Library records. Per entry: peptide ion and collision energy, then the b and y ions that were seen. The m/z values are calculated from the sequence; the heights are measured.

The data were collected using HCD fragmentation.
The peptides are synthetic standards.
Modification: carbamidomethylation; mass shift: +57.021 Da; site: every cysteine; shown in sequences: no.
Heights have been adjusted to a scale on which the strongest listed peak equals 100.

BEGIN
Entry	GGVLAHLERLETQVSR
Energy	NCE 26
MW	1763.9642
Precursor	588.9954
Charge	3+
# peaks
peak 175.119 / 1 <y1>
peak 214.119 / 23 <b3>
peak 327.203 / 10 <b4>
peak 361.219 / 1 <y3>
peak 398.240 / 6 <b5>
peak 467.267 / 5 <b9++>
peak 489.278 / 1 <y4>
peak 494.780 / 7 <y8++>
peak 523.809 / 3 <b10++>
peak 535.299 / 7 <b6>
peak 559.302 / 14 <y9++>
peak 588.330 / 15 <b11++>
peak 590.326 / 9 <y5>
peak 615.844 / 35 <y10++>
peak 648.383 / 5 <b7>
peak 684.373 / 90 <y11++>
peak 702.883 / 1 <b13++>
peak 719.368 / 3 <y6>
peak 719.892 / 100 <y12++>
peak 752.418 / 2 <b14++>
peak 776.434 / 53 <y13++>
peak 777.425 / 13 <b8>
peak 795.934 / 1 <b15++>
peak 825.968 / 2 <y14++>
peak 832.452 / 3 <y7>
END

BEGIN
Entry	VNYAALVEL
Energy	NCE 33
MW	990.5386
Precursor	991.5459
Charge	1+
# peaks
peak 132.102 / 1 <y1>
peak 214.119 / 100 <b2>
peak 261.145 / 6 <y2>
peak 377.182 / 82 <b3>
peak 448.219 / 46 <b4>
peak 519.256 / 86 <b5>
peak 632.340 / 60 <b6>
peak 731.409 / 10 <b7>
peak 860.451 / 2 <b8>
END

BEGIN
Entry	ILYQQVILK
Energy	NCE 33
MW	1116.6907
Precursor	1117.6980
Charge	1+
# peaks
peak 147.113 / 12 <y1>
peak 227.175 / 37 <b2>
peak 260.197 / 15 <y2>
peak 373.281 / 16 <y3>
peak 390.239 / 21 <b3>
peak 472.349 / 32 <y4>
peak 518.297 / 37 <b4>
peak 646.356 / 78 <b5>
peak 745.424 / 100 <b6>
peak 858.508 / 28 <b7>
peak 891.530 / 23 <y7>
peak 971.592 / 5 <b8>
peak 1004.614 / 4 <y8>
END

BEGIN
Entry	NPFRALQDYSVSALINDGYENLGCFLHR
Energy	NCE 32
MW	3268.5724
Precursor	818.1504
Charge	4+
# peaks
peak 175.119 / 97 <y1>
peak 312.178 / 28 <y2>
peak 425.262 / 22 <y3>
peak 471.743 / 47 <b8++>
peak 553.275 / 20 <b9++>
peak 596.791 / 32 <b10++>
peak 646.325 / 14 <b11++>
peak 683.322 / 44 <y11++>
peak 699.394 / 24 <b6>
peak 732.361 / 27 <y5>
peak 789.382 / 100 <y6>
peak 797.857 / 71 <y13++>
peak 827.452 / 22 <b7>
peak 854.399 / 83 <y14++>
peak 902.466 / 46 <y7>
peak 910.941 / 58 <y15++>
peak 942.479 / 98 <b8>
peak 981.489 / 26 <b18++>
peak 989.976 / 64 <y17++>
peak 1016.509 / 50 <y8>
peak 1083.026 / 25 <y19++>
peak 1105.542 / 27 <b9>
peak 1192.575 / 35 <b10>
END

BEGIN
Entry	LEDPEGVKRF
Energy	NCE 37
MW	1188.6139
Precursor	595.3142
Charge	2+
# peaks
peak 166.086 / 1 <y1>
peak 243.134 / 17 <b2>
peak 303.690 / 2 <y5++>
peak 322.187 / 5 <y2>
peak 358.161 / 9 <b3>
peak 368.211 / 4 <y6++>
peak 416.737 / 56 <y7++>
peak 450.282 / 8 <y3>
peak 474.251 / 6 <y8++>
peak 538.772 / 1 <y9++>
peak 549.351 / 4 <y4>
peak 606.372 / 48 <y5>
peak 641.278 / 1 <b6>
peak 735.415 / 27 <y6>
peak 832.468 / 100 <y7>
peak 947.495 / 16 <y8>
peak 1076.537 / 6 <y9>
END

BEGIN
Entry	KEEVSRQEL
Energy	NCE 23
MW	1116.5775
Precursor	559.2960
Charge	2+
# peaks
peak 258.145 / 5 <b2>
peak 387.187 / 8 <b3>
peak 486.256 / 6 <b4>
peak 493.749 / 49 <b8++>
peak 632.336 / 18 <y5>
peak 729.389 / 6 <b6>
peak 731.405 / 16 <y6>
peak 860.447 / 48 <y7>
peak 989.490 / 100 <y8>
END

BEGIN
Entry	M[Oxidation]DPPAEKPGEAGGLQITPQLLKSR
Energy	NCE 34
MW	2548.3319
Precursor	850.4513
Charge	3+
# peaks
peak 175.119 / 14 <y1>
peak 262.151 / 7 <y2>
peak 263.070 / 21 <b2>
peak 360.122 / 12 <b3>
peak 390.246 / 7 <y3>
peak 421.266 / 18 <y7++>
peak 457.175 / 2 <b4>
peak 470.216 / 2 <b9++>
peak 471.790 / 10 <y8++>
peak 503.330 / 10 <y4>
peak 528.212 / 2 <b5>
peak 616.414 / 11 <y5>
peak 627.277 / 2 <b13++>
peak 657.255 / 3 <b6>
peak 744.473 / 7 <y6>
peak 747.848 / 3 <b15++>
peak 841.525 / 100 <y7>
peak 883.002 / 7 <y17++>
peak 942.573 / 53 <y8>
peak 947.049 / 5 <y18++>
peak 967.470 / 4 <b19++>
peak 1011.571 / 2 <y19++>
peak 1055.657 / 33 <y9>
peak 1095.616 / 7 <y21++>
peak 1144.142 / 9 <y22++>
peak 1183.716 / 15 <y10>
peak 1353.821 / 3 <y12>
peak 1410.843 / 5 <y13>
peak 1667.944 / 3 <y16>
peak 1764.997 / 5 <y17>
END